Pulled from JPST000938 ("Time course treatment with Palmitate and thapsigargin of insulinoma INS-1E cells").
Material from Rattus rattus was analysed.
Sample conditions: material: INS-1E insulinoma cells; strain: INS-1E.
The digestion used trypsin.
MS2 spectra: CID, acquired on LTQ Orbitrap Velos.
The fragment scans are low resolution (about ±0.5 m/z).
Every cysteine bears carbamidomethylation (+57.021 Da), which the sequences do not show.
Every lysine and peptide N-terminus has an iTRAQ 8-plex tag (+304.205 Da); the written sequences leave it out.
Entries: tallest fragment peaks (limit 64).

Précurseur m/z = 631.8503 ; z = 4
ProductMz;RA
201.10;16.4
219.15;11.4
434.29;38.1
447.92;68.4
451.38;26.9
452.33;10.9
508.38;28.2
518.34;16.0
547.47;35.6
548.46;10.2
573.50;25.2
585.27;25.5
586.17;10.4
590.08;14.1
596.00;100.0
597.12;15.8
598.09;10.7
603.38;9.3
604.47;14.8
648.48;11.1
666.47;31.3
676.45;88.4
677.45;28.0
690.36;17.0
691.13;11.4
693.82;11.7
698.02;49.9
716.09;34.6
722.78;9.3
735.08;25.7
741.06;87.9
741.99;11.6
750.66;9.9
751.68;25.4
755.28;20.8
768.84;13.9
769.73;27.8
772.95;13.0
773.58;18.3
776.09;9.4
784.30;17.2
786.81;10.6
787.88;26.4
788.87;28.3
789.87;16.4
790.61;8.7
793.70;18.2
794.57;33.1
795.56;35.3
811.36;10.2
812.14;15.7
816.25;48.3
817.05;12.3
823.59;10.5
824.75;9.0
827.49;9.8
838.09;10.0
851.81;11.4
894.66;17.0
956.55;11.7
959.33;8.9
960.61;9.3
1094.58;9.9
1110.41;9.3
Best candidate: ELEARLEDAVAEASKER [0.99]
Molecular formula: C93[13C]14H182N30[15N]2O37
Calculated monoisotopic mass: 2523.3754 Da
Bonds covered: 11 of 16
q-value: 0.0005
Precursor neutral mass: 2523.372 Da
Peak identities: 434.29 (b1); 447.92 (y5++); 547.47 (b2); 548.46 (b2 isotope); 573.50 (b7++); 648.48 (a3); 666.47 (b9++); 676.45 (b3); 677.45 (b3 isotope); 690.36 (y10++); 698.02 (y16+++); 716.09 (b10++); 751.68 (b11++); 755.28 (y11++); 811.36 (y12++); 816.25 (b12++); 823.59 (y4); 851.81 (b13++); 894.66 (y5); 1094.58 (y7)